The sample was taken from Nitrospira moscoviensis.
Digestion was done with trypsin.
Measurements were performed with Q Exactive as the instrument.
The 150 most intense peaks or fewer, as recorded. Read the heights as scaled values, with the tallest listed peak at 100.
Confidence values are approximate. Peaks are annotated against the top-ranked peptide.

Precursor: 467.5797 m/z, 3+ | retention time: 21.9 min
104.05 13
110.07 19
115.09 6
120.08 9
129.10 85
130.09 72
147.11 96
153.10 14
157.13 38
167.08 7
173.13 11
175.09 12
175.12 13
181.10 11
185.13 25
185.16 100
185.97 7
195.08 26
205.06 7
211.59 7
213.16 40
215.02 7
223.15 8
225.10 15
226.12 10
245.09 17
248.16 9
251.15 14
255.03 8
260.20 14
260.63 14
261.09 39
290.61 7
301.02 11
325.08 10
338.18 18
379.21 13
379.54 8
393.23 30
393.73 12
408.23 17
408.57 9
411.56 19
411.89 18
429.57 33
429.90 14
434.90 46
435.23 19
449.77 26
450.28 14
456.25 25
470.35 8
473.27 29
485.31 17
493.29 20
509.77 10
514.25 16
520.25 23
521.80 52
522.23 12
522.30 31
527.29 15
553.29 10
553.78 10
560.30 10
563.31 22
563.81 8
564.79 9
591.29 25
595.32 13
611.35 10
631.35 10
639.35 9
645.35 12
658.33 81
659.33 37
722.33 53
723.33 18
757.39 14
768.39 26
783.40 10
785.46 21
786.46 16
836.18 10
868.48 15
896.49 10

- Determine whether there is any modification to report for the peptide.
  Yes. To report: oxidation on M3.

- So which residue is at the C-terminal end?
  Lysine (K).

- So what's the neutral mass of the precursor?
  The m/z less the proton mass (1.00728), all multiplied by 3, is 1399.717 Da.

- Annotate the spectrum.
  147.11 y1; 260.20 y2; 485.31 y5; 785.46 y8; 393.23 y8(2+); 449.77 y9(2+); 493.29 y10(2+); 521.80 y11(2+); 595.32 y12(2+); 429.57 y13(3+); 129.10 y1-18; 130.09 y1-17; 195.08 b2-17; 226.12 internal PGA; 104.05 imm. M; 393.73 y8(2+) iso1; 429.90 y13(3+) iso1; 450.28 y9(2+) iso1; 786.46 y8 iso1

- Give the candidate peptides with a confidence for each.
  NPM[Oxidation]GSLGSRPGALK (confidence 99%)
Likely also present: LALSHLHASPQTK/3 at m/z 468.26, with 185.13 b2; 248.16 y2; 473.27 y4; 522.30 b5; 560.30 y5; 768.39 y7